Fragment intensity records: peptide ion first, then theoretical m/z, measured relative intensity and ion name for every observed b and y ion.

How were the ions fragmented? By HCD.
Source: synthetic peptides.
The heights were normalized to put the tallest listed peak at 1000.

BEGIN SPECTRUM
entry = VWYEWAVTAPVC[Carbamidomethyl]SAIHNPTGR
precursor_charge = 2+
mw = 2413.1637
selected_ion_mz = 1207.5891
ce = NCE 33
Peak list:
(175.119, 53) "y1"
(232.140, 31) "y2"
(286.155, 400) "b2"
(430.241, 258) "y4"
(449.218, 159) "b3"
(544.284, 164) "y5"
(578.261, 154) "b4"
(654.828, 57) "y12²⁺"
(681.343, 183) "y6"
(764.340, 75) "b5"
(794.427, 45) "y7"
(835.377, 146) "b6"
(865.464, 53) "y8"
(934.446, 28) "b7"
(952.496, 75) "y9"
(1112.527, 98) "y10"
(1308.648, 1000) "y12"
(1379.685, 333) "y13"
(1480.733, 621) "y14"
(1579.801, 266) "y15"
(1650.838, 213) "y16"
(1836.917, 57) "y17"
END SPECTRUM

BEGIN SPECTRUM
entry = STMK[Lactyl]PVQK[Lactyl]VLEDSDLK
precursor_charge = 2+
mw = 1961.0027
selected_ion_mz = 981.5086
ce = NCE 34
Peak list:
(147.113, 58) "y1"
(189.087, 66) "b2"
(260.197, 95) "y2"
(320.127, 30) "b3"
(375.224, 17) "y3"
(462.256, 98) "y4"
(520.244, 92) "b4"
(577.283, 91) "y5"
(617.296, 10) "b5"
(623.830, 16) "y10²⁺"
(673.364, 12) "y11²⁺"
(706.325, 133) "y6"
(716.365, 10) "b6"
(721.891, 76) "y12²⁺"
(819.409, 249) "y7"
(821.949, 66) "y13²⁺"
(918.478, 198) "y8"
(1118.594, 190) "y9"
(1246.652, 125) "y10"
(1345.721, 81) "y11"
(1442.774, 1000) "y12"
(1642.890, 33) "y13"
END SPECTRUM

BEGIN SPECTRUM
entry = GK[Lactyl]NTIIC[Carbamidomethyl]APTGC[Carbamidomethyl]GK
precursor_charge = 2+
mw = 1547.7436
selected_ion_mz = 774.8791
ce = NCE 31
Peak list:
(147.113, 539) "y1"
(204.134, 153) "y2"
(258.145, 1000) "b2"
(372.188, 563) "b3"
(421.186, 271) "y4"
(473.235, 513) "b4"
(514.266, 6) "b9²⁺"
(564.790, 17) "b10²⁺"
(586.320, 150) "b5"
(589.289, 18) "y11²⁺"
(699.404, 86) "b6"
(746.368, 93) "y13²⁺"
(930.471, 30) "b8"
(1128.572, 38) "b10"
(1177.570, 48) "y11"
(1291.613, 150) "y12"
END SPECTRUM